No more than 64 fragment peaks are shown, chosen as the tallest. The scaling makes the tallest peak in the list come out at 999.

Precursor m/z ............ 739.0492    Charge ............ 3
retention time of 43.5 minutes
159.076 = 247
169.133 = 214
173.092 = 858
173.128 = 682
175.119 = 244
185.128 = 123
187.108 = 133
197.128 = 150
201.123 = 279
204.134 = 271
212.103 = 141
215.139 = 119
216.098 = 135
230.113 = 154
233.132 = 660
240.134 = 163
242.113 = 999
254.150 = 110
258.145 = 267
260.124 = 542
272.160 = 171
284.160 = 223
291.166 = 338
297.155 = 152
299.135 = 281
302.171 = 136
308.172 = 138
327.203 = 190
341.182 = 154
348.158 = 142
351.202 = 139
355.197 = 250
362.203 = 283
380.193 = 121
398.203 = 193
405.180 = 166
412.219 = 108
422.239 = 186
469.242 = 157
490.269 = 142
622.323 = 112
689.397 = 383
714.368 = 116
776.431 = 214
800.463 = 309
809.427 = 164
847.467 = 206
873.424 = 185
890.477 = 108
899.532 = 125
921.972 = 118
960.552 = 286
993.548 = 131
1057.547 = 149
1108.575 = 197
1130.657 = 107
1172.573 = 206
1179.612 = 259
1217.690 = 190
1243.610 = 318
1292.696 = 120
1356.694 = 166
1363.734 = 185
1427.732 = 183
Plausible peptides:
1. TASITGASVALADAINHM[Oxidation]IASGK (99%)
Molecular formula: C93H159N27O33S
Theoretical neutral mass: 2214.1314 Da
Error: -2.6 ppm
Intensity explained: 54%
Cleavages seen: 14 of 22
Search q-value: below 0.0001
Protein: Ribonuclease PH (rph, B6EPI9)
Location: 127-149
Protein's organism: Aliivibrio salmonicida
What each peak is: 204.134 y2 +GK, 291.166 y3 +S, 362.203 y4 +A, 622.323 y6 +M[Oxidation]I, 380.193 y7 2+ +H, 873.424 y8 +N, 1057.547 y10 +AI, 1172.573 y11 +D, 1243.610 y12 +A, 1356.694 y13 +L, 1427.732 y14 +A, 714.368 y14 2+, 921.972 y19 2+, 173.092 b2 +TA, 260.124 b3 +S, 187.108 y2-NH3, 809.427 y8-CH4SO, 993.548 y10-CH4SO, 1108.575 y11-CH4SO, 1179.612 y12-CH4SO, 1292.696 y13-CH4SO, 1363.734 y14-CH4SO, 242.113 b3-H2O, 355.197 b4-H2O, 212.103 int. TGA-H2O, 216.098 int. GAS, 230.113 int. TGA, 240.134 int. ASV-H2O, 254.150 int. ASI-H2O, 258.145 int. ASV, 272.160 int. ASI, 284.160 int. SIT-H2O, 302.171 int. SIT

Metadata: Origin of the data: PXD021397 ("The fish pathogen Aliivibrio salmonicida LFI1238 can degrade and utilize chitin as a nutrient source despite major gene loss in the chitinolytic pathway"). The sample is from Aliivibrio salmonicida LFI1238. Digestion of the proteins employed trypsin. Tandem mass spectra were obtained on Q Exactive by means of HCD fragmentation.